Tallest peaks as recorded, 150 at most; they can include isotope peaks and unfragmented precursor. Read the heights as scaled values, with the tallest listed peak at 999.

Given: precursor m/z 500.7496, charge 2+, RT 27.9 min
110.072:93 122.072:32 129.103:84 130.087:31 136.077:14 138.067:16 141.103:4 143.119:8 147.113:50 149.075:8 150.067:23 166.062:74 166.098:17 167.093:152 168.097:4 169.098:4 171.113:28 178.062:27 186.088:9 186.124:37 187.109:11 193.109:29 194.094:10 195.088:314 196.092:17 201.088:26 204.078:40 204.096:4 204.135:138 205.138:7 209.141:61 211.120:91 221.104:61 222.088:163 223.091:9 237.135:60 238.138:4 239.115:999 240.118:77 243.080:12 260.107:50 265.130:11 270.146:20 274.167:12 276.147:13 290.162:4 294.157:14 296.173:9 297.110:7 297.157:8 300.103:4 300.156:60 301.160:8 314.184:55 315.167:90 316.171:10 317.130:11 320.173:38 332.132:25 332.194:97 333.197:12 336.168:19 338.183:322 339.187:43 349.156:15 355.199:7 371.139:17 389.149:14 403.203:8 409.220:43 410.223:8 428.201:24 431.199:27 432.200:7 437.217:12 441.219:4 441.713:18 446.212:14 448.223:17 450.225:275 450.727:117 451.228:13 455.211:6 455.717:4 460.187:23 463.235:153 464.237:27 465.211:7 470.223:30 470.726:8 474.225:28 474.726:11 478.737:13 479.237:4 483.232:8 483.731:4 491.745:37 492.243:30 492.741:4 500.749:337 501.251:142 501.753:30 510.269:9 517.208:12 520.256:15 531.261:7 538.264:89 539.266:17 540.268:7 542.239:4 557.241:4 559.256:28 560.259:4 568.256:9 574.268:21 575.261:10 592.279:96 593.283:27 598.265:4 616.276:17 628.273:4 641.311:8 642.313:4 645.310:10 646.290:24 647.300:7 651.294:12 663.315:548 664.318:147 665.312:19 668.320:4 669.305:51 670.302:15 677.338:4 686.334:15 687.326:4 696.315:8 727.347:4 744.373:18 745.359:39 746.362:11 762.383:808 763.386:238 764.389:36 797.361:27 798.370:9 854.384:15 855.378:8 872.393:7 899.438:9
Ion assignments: 110.072 -> H immonium, 129.103 -> y1-H2O, 130.087 -> y1-NH3, 143.119 -> internal-VA-CO, 147.113 -> y1, 171.113 -> internal-VA, 186.088 -> internal-QG, 186.124 -> y2-H2O, 187.109 -> y2-NH3, 201.088 -> internal-AE, 204.135 -> y2, 205.138 -> y2 13C, 209.141 -> internal-HV-CO, 211.120 -> a2, 221.104 -> b2-H2O, 237.135 -> internal-HV, 238.138 -> internal-HV 13C, 239.115 -> b2, 240.118 -> b2 13C, 260.107 -> internal-MQ, 300.156 -> internal-VAE, 301.160 -> internal-VAE 13C, 314.184 -> y3-H2O, 315.167 -> y3-NH3, 316.171 -> y3-NH3 13C, 317.130 -> internal-MQG, 320.173 -> b3-H2O, 332.194 -> y3, 333.197 -> y3 13C, 338.183 -> b3, 339.187 -> b3 13C, 371.139 -> internal-EMQ-H2O, 389.149 -> internal-EMQ, 409.220 -> b4, 410.223 -> b4 13C, 431.199 -> internal-VAEM, 432.200 -> internal-VAEM 13C, 437.217 -> internal-HVAE, 441.219 -> y8-H2O^2, 441.713 -> y8-NH3^2, 446.212 -> y4-NH3, 450.225 -> y8^2, 450.727 -> y8^2 13C, 451.228 -> y8^2 13C2, 460.187 -> internal-AEMQ, 463.235 -> y4, 464.237 -> y4 13C, 491.745 -> parent-H2O^2, 492.243 -> parent-H2O^2 13C, 492.741 -> parent-H2O^2 13C2, 500.749 -> parent^2, 501.251 -> parent^2 13C, 501.753 -> parent^2 13C2, 510.269 -> a5, 520.256 -> b5-H2O, 538.264 -> b5, 539.266 -> b5 13C, 540.268 -> b5 13C2, 574.268 -> y5-H2O, 592.279 -> y5, 593.283 -> y5 13C, 641.311 -> a6, 642.313 -> a6 13C, 645.310 -> y6-H2O, 646.290 -> y6-NH3, 651.294 -> b6-H2O, 663.315 -> y6, 664.318 -> y6 13C, 669.305 -> b6, 744.373 -> y7-H2O, 745.359 -> y7-NH3, 746.362 -> y7-NH3 13C, 762.383 -> y7, 763.386 -> y7 13C, 764.389 -> y7 13C2, 797.361 -> b7, 798.370 -> b7 13C, 854.384 -> b8, 899.438 -> y8
Likeliest peptide: THVAEMQGK
Match probability: 99%
Calculated mass: 999.4808 Da; Mass error: +3.9 ppm; Matched intensity: 81%; Cleavages seen: 8 of 8; Organism: Homo sapiens; Order taken from the database: none

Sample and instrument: Source species: Homo sapiens. Ion dissociation was performed by HCD.